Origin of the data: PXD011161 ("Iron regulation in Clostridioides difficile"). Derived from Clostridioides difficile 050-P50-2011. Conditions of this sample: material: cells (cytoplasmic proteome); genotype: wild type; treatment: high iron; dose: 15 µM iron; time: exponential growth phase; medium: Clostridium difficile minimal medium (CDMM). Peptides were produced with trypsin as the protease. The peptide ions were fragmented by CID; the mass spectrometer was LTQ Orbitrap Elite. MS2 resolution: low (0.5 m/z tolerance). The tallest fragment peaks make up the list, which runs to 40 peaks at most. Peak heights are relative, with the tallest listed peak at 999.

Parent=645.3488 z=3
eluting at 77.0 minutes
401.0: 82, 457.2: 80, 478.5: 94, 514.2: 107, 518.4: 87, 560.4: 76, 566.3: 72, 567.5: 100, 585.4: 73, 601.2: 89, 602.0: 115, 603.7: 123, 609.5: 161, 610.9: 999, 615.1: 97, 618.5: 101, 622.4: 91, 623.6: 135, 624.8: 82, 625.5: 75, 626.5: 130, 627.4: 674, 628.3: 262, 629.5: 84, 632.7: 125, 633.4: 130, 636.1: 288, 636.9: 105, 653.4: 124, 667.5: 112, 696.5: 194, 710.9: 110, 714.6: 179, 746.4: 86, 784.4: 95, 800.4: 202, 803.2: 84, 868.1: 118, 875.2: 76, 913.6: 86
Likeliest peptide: SLELASIPPILFSEVM(diox)R 45%; or SLELASIPPIIFSEVM(diox)R 45%
Peaks accounted for, taking the likeliest candidate:
566.3 y4
653.4 y5
800.4 y6
401.0 y6++
913.6 y7
457.2 y7++
610.9 y10++
667.5 y11++
710.9 y12++
746.4 y13++
803.2 y14++
714.6 b7
696.5 b7-H2O
514.2 b5 or y8++